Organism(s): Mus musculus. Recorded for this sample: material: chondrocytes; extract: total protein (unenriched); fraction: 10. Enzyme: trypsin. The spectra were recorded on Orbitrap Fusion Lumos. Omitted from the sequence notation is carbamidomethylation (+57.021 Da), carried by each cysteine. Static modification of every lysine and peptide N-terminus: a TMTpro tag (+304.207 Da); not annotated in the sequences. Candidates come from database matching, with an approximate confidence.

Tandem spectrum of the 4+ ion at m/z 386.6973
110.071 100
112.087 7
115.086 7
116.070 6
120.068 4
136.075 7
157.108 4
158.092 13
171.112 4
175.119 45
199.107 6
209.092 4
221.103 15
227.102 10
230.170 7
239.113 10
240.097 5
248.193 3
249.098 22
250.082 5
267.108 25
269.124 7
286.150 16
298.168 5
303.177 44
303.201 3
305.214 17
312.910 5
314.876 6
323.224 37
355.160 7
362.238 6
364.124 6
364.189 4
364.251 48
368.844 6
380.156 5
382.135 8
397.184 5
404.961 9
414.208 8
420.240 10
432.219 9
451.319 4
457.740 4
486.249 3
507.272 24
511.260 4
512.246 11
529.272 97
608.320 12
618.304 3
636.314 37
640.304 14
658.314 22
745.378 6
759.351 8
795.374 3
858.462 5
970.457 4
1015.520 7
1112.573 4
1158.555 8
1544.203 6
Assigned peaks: 110.07 [immonium H], 112.09 [immonium R-NH3], 157.11 [y1-H2O+], 158.09 [y1-NH3+], 175.12 [y1+], 199.11 [int EP-CO], 209.09 [int EP-H2O], 227.10 [int EP], 239.11 [int EH-CO], 249.10 [int EH-H2O], 267.11 [int EH], 286.15 [y2-NH3+], 303.18 [y2+], 305.21 [tag ion], 355.16 [int PEQ], 364.12 [int DEH-H2O], 382.14 [int DEH], 414.21 [y3-H2O+], 432.22 [y3+], 511.26 [y4-H2O+], 512.25 [y4-NH3+], 529.27 [y4+], 640.30 [y5-H2O+], 658.31 [y5+], 795.37 [y6+]
ID: LSDEHEPEQR
Estimated confidence: almost certain
Mods: only the fixed ones; Monoisotopic mass: 1542.7599 Da; Error: +0.1 ppm; Protein: Lariat debranching enzyme (Dbr1, Q923B1); Position in protein: 519-528; Species: Mus musculus; Order not fixed by the main ion series: L1-E4